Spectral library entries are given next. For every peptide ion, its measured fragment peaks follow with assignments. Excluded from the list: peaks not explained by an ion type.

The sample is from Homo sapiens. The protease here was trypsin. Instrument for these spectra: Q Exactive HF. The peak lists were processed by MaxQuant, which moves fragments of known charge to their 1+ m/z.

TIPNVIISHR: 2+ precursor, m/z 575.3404
175.119  44 y1
184.107  11 int(PN-CO)
187.144  87 a2
212.103  100 int(PN)
215.139  9 b2
225.097  10 int(SH)
295.151  8 y2-NH3
311.170  49 int(PNV)
382.183  14 y3-NH3
399.210  26 y3
512.295  70 y4
608.347  10 y5-NH3
625.379  85 y5
724.449  43 y6
935.542  80 y8
Reliability: 99%

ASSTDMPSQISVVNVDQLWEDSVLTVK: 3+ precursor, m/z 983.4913
147.112  16 y1
159.092  16 imm W
186.123  12 int(VN-CO)
214.118  21 int(VN)
244.092  11 int(DQ)
246.180  11 y2
295.140  11 int(PSQ-H2O)
313.150  26 int(PSQ)
329.144  12 b4-H2O
347.228  31 y3
426.234  20 int(PSQI)
444.176  12 b5-H2O
460.312  27 y4
462.183  11 b5
513.265  9 int(PSQIS)
575.211  14 b6-H2O
593.223  16 b6
646.412  20 y6
761.442  27 y7
872.469  9 y8-H2O
890.481  47 y8
905.364  9 b9
1018.450  14 b10
1076.561  100 y9
1087.474  12 b11-H2O
1186.541  12 b12-H2O
1189.643  16 y10
1317.707  11 y11
1432.723  37 y12
1645.829  15 y14
Reliability: 99%

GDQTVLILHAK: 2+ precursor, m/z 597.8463
145.061  42 a2
147.113  51 y1
173.056  59 b2
201.123  84 y2-NH3
355.208  85 y3
384.150  71 b4-H2O
468.287  100 y4
694.465  97 y6
793.531  52 y7
Reliability: 99%